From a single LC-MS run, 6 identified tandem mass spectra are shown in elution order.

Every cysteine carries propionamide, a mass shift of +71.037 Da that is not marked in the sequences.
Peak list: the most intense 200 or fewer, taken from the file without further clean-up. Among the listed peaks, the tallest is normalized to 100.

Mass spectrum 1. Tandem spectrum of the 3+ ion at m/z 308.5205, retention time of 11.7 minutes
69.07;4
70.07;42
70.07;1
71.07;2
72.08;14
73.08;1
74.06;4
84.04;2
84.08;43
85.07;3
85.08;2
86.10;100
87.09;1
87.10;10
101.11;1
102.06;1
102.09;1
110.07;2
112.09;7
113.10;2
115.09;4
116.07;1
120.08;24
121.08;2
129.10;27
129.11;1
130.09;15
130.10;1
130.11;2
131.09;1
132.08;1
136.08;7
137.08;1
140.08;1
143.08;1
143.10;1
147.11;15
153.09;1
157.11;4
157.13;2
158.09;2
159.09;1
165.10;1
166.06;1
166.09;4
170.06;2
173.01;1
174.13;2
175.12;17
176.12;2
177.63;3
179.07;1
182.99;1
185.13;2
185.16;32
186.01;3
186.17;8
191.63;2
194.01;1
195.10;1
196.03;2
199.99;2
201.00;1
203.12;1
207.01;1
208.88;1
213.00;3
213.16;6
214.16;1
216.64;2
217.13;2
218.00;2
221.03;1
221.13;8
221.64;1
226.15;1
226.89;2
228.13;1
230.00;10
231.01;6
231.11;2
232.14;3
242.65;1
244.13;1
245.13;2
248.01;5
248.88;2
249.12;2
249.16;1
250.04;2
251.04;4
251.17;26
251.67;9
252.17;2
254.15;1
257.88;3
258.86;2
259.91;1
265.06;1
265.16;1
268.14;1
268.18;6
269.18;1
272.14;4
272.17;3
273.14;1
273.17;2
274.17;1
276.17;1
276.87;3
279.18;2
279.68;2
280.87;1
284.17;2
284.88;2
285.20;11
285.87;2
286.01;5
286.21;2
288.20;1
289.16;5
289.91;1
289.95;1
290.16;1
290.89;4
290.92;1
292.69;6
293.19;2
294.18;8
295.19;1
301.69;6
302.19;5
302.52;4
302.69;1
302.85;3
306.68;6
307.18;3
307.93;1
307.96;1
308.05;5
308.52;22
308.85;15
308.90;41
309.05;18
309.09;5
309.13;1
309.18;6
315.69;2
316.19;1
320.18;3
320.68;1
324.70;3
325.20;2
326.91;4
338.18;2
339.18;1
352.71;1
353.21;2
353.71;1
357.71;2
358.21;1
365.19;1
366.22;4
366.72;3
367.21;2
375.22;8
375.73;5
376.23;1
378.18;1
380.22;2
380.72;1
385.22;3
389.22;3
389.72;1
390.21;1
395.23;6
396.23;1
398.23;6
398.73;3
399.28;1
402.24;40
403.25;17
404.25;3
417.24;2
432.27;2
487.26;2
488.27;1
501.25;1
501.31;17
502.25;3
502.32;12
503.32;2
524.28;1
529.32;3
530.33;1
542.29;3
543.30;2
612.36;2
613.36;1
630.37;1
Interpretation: RKPFTFK (prob. 99%)
From protein: Protein-arginine deiminase type-2 (PADI2, Q9Y2J8)
Location: 653-659
Species: Homo sapiens
Order not shown by the fragments: R1-K2
Peak labels:
- imm(P), 70.07
- imm(P) M+1, 71.07
- y1++, 74.06
- imm(K-NH3), 84.08
- imm(K-NH3) M+1, 85.08
- imm(K), 101.11
- imm(R-NH3), 112.09
- imm(F), 120.08
- imm(F) M+1, 121.08
- y1-H2O, 129.10
- a1, 129.11
- y1-NH3, 130.09
- y1-NH3 M+1, 131.09
- b2++, 143.10
- y1, 147.11
- b3++, 191.63
- b4++, 265.16
- b2-NH3, 268.18
- b2-NH3 M+1, 269.18
- y2-H2O, 276.17
- b2, 285.20
- b2 M+1, 286.21
- y2, 294.18
- y2 M+1, 295.19
- precursor-H2O+++, 302.52
- precursor-H2O+++ M+1, 302.85
- b5-H2O++, 306.68
- b5-H2O++ M+1, 307.18
- precursor+++, 308.52
- precursor+++ M+1, 308.85
- b5++, 315.69
- b5++ M+1, 316.19
- y5++, 320.18
- y5++ M+1, 320.68
- b6-H2O++, 380.22
- b6-H2O++ M+1, 380.72
- b6++, 389.22
- b6++ M+1, 389.72
- y3, 395.23
- y4-H2O, 524.28
- b4, 529.32
- b4 M+1, 530.33
- y4, 542.29
- y4 M+1, 543.30
- b5-H2O, 612.36
- b5-H2O M+1, 613.36
- b5, 630.37

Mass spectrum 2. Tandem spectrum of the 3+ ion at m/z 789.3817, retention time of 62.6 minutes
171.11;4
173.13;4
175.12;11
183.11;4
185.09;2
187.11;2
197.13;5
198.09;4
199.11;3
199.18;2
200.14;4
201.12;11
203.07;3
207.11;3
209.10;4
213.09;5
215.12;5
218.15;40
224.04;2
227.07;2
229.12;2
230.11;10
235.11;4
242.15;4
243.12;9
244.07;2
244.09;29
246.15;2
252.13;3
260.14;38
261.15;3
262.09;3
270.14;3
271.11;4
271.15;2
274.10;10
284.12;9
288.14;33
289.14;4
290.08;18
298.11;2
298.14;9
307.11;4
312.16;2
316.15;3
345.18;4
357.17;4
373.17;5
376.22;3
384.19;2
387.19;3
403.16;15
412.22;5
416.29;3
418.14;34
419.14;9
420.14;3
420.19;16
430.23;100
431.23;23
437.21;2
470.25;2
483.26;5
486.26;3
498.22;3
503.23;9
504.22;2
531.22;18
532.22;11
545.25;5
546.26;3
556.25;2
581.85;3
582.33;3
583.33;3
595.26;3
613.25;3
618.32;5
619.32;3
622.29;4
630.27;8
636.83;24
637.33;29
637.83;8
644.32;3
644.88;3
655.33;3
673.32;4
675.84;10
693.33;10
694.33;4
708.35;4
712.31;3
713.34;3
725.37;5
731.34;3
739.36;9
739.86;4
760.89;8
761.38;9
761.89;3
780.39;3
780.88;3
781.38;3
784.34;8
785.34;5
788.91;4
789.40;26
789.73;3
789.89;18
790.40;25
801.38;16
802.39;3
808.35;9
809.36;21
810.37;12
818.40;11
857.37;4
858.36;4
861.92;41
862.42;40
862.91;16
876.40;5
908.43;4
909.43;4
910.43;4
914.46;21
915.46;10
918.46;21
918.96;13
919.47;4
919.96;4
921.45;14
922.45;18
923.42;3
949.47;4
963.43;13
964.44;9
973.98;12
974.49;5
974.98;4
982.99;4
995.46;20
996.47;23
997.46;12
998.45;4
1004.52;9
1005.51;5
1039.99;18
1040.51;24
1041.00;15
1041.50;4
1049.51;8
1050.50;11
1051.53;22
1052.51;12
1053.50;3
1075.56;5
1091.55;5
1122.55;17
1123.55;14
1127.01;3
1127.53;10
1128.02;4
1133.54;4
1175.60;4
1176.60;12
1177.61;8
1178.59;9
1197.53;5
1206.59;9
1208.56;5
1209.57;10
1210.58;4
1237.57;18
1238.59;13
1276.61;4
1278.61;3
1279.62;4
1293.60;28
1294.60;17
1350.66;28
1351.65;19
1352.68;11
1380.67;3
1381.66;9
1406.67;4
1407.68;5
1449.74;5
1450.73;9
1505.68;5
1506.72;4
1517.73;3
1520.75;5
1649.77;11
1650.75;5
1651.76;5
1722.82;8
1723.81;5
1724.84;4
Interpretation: ICDQISDAVLDAHLQQDPDAK (prob. 99%)
From protein: S-adenosylmethionine synthase isoform type-2 (MAT2A, P31153)
Location: 33-53
Species: Homo sapiens
Order not shown by the fragments: P18-D19, A20-K21
Peak labels:
- internal-AV, 171.11
- internal-DP-CO, 185.09
- y2-H2O, 200.14
- y2-NH3, 201.12
- internal-SD, 203.07
- internal-AH, 209.10
- internal-DP, 213.09
- y2, 218.15
- internal-LD, 229.12
- internal-QI, 242.15
- internal-DQ, 244.09
- a2, 260.14
- a2 M+1, 261.15
- internal-CD-CO, 262.09
- internal-SDA, 274.10
- internal-PDA, 284.12
- b2, 288.14
- b2 M+1, 289.14
- internal-CD, 290.08
- y3-NH3, 316.15
- internal-DQI, 357.17
- internal-SDAV, 373.17
- internal-ISDA, 387.19
- b3, 403.16
- y4-H2O, 412.22
- internal-CDQ, 418.14
- internal-CDQ M+1, 419.14
- y4, 430.23
- y4 M+1, 431.23
- internal-LDAH, 437.21
- a4, 503.23
- b4, 531.22
- b4 M+1, 532.22
- y5, 545.25
- y5 M+1, 546.26
- y18+++, 655.33
- y6, 673.32
- y12++, 675.84
- y13++, 725.37
- b6, 731.34
- y14++, 760.89
- y7-NH3, 784.34
- y7-NH3 M+1, 785.34
- y7, 801.38
- y15++, 818.40
- y16++, 861.92
- y16++ M+1, 862.42
- y8, 914.46
- y8 M+1, 915.46
- y17++, 918.46
- y17++ M+1, 918.96
- y17++ M+2, 919.47
- y17++ M+3, 919.96
- y18-NH3++, 973.98
- y18-NH3++ M+1, 974.49
- y18-NH3++ M+2, 974.98
- b9-H2O, 998.45
- y19++, 1039.99
- y9, 1051.53
- y10, 1122.55
- y10 M+1, 1123.55
- y20++, 1127.01
- y11, 1237.57
- y11 M+1, 1238.59
- y12, 1350.66
- y13, 1449.74
- y14, 1520.75
- y16, 1722.82
- y16 M+1, 1723.81

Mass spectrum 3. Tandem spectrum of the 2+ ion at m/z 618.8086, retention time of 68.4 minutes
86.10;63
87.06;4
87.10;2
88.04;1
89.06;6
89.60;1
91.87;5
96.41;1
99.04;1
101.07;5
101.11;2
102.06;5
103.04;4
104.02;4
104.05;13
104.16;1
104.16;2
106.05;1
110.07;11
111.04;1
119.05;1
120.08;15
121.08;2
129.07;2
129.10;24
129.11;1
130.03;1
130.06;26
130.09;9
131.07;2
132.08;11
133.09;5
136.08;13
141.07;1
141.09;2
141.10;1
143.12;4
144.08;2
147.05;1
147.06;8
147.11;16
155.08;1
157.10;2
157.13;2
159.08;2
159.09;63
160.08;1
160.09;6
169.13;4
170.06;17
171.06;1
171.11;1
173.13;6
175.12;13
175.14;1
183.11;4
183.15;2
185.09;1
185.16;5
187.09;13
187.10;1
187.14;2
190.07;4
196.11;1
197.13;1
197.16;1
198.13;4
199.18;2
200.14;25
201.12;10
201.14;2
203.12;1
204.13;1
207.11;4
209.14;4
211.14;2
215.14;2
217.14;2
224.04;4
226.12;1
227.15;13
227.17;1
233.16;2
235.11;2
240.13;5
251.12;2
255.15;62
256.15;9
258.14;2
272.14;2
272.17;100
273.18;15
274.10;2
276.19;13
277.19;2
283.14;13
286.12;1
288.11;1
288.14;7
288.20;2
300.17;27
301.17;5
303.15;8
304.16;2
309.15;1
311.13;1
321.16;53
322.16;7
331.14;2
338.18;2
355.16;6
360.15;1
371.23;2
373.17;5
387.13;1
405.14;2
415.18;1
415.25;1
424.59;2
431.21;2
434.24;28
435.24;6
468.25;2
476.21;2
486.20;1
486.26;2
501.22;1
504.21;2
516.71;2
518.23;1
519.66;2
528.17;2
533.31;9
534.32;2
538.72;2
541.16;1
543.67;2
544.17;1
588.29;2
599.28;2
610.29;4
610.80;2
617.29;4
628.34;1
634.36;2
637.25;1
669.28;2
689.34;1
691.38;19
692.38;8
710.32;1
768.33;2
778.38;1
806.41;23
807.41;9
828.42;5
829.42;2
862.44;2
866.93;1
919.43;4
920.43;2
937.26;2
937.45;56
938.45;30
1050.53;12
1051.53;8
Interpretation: WLMDGTVLCK (prob. 99%)
From protein: Transgelin-3 (TAGLN3, Q9UI15)
Location: 55-64
Species: Homo sapiens
Order not shown by the fragments: none
Peak labels:
- imm(L/I), 86.10
- imm(L/I) M+1, 87.10
- imm(D), 88.04
- imm(K), 101.11
- imm(M), 104.05
- y1-H2O, 129.10
- y1-NH3, 130.09
- internal-GT-H2O, 141.07
- y1, 147.11
- internal-GT, 159.08
- imm(W), 159.09
- imm(W) M+1, 160.09
- internal-TV-CO, 173.13
- internal-TV-H2O, 183.11
- internal-TV, 201.12
- internal-GTV-H2O, 240.13
- internal-GTV, 258.14
- a2, 272.17
- a2 M+1, 273.18
- internal-DGT, 274.10
- internal-LC, 288.14
- b2, 300.17
- b2 M+1, 301.17
- y2-H2O, 303.15
- y2-H2O M+1, 304.16
- y2, 321.16
- y2 M+1, 322.16
- internal-GTVL, 371.23
- internal-DGTV, 373.17
- internal-MDGT, 405.14
- b3, 431.21
- y3, 434.24
- y3 M+1, 435.24
- y4, 533.31
- y4 M+1, 534.32
- precursor-NH3++, 610.29
- precursor-NH3++ M+1, 610.80
- y5, 634.36
- y6, 691.38
- y6 M+1, 692.38
- y7, 806.41
- y7 M+1, 807.41
- y8-H2O, 919.43
- y8-H2O M+1, 920.43
- y8, 937.45
- y8 M+1, 938.45
- y9, 1050.53
- y9 M+1, 1051.53

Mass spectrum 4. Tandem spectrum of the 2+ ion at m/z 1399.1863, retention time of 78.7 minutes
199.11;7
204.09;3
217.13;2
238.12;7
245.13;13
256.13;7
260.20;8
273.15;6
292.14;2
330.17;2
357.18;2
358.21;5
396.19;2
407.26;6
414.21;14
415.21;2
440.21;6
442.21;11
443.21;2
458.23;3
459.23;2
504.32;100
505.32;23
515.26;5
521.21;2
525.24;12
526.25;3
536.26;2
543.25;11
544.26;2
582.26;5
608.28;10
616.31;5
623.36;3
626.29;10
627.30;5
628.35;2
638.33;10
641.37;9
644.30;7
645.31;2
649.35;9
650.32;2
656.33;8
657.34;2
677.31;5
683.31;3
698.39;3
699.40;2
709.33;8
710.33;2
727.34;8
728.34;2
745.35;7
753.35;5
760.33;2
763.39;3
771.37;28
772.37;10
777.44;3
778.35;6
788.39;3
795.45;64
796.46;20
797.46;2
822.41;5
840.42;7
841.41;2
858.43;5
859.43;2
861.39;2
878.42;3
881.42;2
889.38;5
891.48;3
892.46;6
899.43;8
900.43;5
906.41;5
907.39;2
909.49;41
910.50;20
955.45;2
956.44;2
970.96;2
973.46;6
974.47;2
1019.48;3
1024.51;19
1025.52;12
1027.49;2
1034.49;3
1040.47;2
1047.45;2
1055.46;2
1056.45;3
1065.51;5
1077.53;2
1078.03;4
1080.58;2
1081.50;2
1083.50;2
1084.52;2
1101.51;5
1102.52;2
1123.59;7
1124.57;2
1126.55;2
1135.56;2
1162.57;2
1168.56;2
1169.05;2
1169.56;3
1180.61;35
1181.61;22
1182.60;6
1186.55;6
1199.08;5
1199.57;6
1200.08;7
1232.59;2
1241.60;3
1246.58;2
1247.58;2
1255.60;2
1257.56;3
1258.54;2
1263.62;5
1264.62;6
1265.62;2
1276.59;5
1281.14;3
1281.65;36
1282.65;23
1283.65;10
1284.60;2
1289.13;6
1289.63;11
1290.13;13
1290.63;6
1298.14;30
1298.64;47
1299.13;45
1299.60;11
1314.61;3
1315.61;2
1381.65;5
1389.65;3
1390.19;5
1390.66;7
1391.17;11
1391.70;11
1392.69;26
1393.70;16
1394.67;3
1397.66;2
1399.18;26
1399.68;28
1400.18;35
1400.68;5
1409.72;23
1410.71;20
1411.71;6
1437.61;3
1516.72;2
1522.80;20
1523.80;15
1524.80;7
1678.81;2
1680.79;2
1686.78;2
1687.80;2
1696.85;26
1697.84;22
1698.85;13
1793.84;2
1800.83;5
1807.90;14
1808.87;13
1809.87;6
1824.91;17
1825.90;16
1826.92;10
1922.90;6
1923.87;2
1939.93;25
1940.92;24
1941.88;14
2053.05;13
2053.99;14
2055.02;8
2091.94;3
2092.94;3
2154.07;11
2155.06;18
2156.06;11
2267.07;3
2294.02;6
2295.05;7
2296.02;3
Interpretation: TTPTGWTLDQCIQTGVDNPGHPFIK (prob. 99%)
From protein: Creatine kinase U-type, mitochondrial (CKMT1A, P12532)
Location: 79-103
Species: Homo sapiens
Order not shown by the fragments: P3-T4, I24-K25
Peak labels:
- internal-TP, 199.11
- internal-PF-CO, 217.13
- internal-PTG-H2O, 238.12
- internal-PF, 245.13
- internal-PTG, 256.13
- y2, 260.20
- internal-PGH, 292.14
- internal-TLD, 330.17
- internal-LDQ, 357.18
- internal-PFI, 358.21
- y3, 407.26
- b5-H2O, 440.21
- internal-PTGW, 442.21
- internal-PTGW M+1, 443.21
- b5, 458.23
- y4, 504.32
- y4 M+1, 505.32
- internal-PGHPF, 536.26
- internal-PTGWT, 543.25
- internal-PTGWT M+1, 544.26
- a6, 616.31
- b6-H2O, 626.29
- b6-H2O M+1, 627.30
- y5, 641.37
- b6, 644.30
- internal-PGHPFI, 649.35
- internal-PTGWTL, 656.33
- internal-PTGWTL M+1, 657.34
- y6, 698.39
- y6 M+1, 699.40
- b7-H2O, 727.34
- b7-H2O M+1, 728.34
- b7, 745.35
- y7, 795.45
- y7 M+1, 796.46
- y7 M+2, 797.46
- b8-H2O, 840.42
- b8-H2O M+1, 841.41
- b8, 858.43
- b8 M+1, 859.43
- y8-NH3, 892.46
- y8, 909.49
- y8 M+1, 910.50
- b9-H2O, 955.45
- b9, 973.46
- b9 M+1, 974.47
- y9, 1024.51
- y9 M+1, 1025.52
- y19++, 1077.53
- y19++ M+1, 1078.03
- b10-H2O, 1083.50
- b10, 1101.51
- b10 M+1, 1102.52
- y10, 1123.59
- y11, 1180.61
- y11 M+1, 1181.61
- y21++, 1199.08
- y21++ M+1, 1199.57
- y21++ M+2, 1200.08
- b11-H2O, 1257.56
- b11-NH3, 1258.54
- y12-H2O, 1263.62
- y12-NH3, 1264.62
- y12-NH3 M+1, 1265.62
- y12, 1281.65
- y12 M+1, 1282.65
- y12 M+2, 1283.65
- y23-H2O++, 1289.13
- y23-NH3++, 1289.63
- y23-NH3++ M+1, 1290.13
- y23-NH3++ M+2, 1290.63
- y23++, 1298.14
- y23++ M+1, 1298.64
- y23++ M+2, 1299.13
- precursor-H2O++, 1390.19
- precursor-NH3++, 1390.66
- y13-H2O, 1391.70
- y13-NH3, 1392.69
- y13-NH3 M+1, 1393.70
- precursor++, 1399.18
- precursor++ M+1, 1399.68
- precursor++ M+2, 1400.18
- precursor++ M+3, 1400.68
- y13, 1409.72
- y13 M+1, 1410.71
- y13 M+2, 1411.71
- b13, 1516.72
- y14, 1522.80
- y14 M+1, 1523.80
- y14 M+2, 1524.80
- y15-H2O, 1678.81
- y15, 1696.85
- y15 M+1, 1697.84
- y15 M+2, 1698.85
- y16-NH3, 1807.90
- y16, 1824.91
- y17-NH3, 1922.90
- y17, 1939.93
- y17 M+1, 1940.92
- y19, 2154.07
- y19 M+1, 2155.06
- y19 M+2, 2156.06
- b21, 2294.02

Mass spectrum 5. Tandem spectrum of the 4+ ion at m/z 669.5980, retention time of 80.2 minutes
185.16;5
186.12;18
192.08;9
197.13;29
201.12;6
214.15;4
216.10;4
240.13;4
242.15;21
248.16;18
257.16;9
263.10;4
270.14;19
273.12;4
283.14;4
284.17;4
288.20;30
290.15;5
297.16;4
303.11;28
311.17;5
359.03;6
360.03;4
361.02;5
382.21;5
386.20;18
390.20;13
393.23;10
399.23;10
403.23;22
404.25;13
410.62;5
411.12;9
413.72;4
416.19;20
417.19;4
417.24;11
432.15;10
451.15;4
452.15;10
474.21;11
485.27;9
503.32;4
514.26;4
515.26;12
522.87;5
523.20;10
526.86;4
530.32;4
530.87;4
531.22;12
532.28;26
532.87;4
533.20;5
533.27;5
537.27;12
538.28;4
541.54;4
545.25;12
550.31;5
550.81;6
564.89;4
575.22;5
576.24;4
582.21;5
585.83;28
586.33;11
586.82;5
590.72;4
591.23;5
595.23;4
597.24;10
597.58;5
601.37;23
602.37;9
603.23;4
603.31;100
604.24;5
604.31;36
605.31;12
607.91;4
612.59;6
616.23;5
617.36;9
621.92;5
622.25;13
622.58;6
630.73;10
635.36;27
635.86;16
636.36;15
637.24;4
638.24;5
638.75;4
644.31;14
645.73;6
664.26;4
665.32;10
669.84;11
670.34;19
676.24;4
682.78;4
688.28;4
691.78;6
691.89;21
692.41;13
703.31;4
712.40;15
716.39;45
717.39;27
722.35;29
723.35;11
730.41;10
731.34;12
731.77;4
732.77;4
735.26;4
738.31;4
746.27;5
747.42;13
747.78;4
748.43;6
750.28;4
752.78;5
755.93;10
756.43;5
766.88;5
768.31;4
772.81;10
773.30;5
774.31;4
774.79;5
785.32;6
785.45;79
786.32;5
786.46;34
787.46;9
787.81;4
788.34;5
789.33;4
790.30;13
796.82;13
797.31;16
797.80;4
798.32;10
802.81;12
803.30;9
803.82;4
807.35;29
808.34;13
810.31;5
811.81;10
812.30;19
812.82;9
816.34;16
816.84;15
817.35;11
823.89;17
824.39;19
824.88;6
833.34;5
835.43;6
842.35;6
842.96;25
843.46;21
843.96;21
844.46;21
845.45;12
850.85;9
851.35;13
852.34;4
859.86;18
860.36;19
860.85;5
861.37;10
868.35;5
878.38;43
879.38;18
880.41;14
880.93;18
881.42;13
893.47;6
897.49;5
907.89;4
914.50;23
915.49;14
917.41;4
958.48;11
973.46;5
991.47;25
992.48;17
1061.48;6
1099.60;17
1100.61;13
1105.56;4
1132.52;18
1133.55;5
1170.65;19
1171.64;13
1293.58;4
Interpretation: SKEEAFDAICQLVAGKEPANVGVTK (prob. 99%)
From protein: Tubulin polymerization-promoting protein family member 3 (TPPP3, Q9BW30)
Location: 91-115
Species: Homo sapiens
Order not shown by the fragments: S1-E4, F6-D7, G15-K16, P18-A19, G22-V23, T24-K25
Peak labels:
- y2, 248.16
- internal-AGK, 257.16
- internal-PAN, 283.14
- internal-PANV, 382.21
- internal-AGKE, 386.20
- y8++, 393.23
- y4, 404.25
- internal-ICQ, 416.19
- internal-ICQ M+1, 417.19
- b4, 474.21
- y5, 503.32
- b5, 545.25
- y11++, 550.31
- y11++ M+1, 550.81
- y12++, 585.83
- y12++ M+1, 586.33
- y12++ M+2, 586.82
- y6, 617.36
- y13++, 635.36
- y13++ M+1, 635.86
- y13++ M+2, 636.36
- y14++, 691.89
- y15-NH3++, 747.42
- y15++, 755.93
- y15++ M+1, 756.43
- y8, 785.45
- y8 M+1, 786.46
- y8 M+2, 787.46
- b7, 807.35
- b7 M+1, 808.34
- y16++, 842.96
- y16++ M+1, 843.46
- y16++ M+2, 843.96
- b8, 878.38
- b8 M+1, 879.38
- y9, 914.50
- b9-H2O, 973.46
- b9, 991.47
- b9 M+1, 992.48
- y11, 1099.60
- y11 M+1, 1100.61
- y12, 1170.65
- y12 M+1, 1171.64
- b11, 1293.58

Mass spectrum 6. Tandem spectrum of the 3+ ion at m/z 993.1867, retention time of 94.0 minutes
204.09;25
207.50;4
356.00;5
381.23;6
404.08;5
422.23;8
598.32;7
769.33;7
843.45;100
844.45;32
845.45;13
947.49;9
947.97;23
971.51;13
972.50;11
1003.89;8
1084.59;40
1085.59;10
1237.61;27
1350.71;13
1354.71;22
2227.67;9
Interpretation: DVNLRPEQLGDICVGNVLQPGAGAIMAR (prob. 90%)
From protein: 3-ketoacyl-CoA thiolase, peroxisomal (ACAA1, P09110)
Location: 75-102
Species: Homo sapiens
Order not shown by the fragments: D1-R5, P6-D11, C13-V14, G15-V17, P20-R28
Peak labels:
- y9++, 422.23
- b5, 598.32
- y9, 843.45
- y9 M+1, 844.45
- y9 M+2, 845.45
- y19-H2O++, 947.97
- y10, 971.51
- y10 M+1, 972.50
- y11, 1084.59
- y11 M+1, 1085.59
- b11, 1237.61
- b12, 1350.71
- y14, 1354.71

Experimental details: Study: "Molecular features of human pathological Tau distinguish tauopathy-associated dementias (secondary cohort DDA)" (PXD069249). Sample from Homo sapiens. Pathological Tau was isolated from post-mortem brain tissue of people with different tauopathies to find disease-specific molecular features. This subset compares progressive supranuclear palsy, corticobasal degeneration and Pick's disease in one brain region (Brodmann area 39). Brain homogenised, sarkosyl-insoluble fraction isolated, FASP digestion with trypsin, C18 desalting; nanoLC (120 min gradient, C18) on Q Exactive, label-free DDA with HCD. Sample details: material: brain tissue, Brodmann area 39; extract: sarkosyl-insoluble fraction; clinical group: Pick's disease. For digestion, trypsin was used. Spectra were recorded on Q Exactive HF using HCD fragmentation.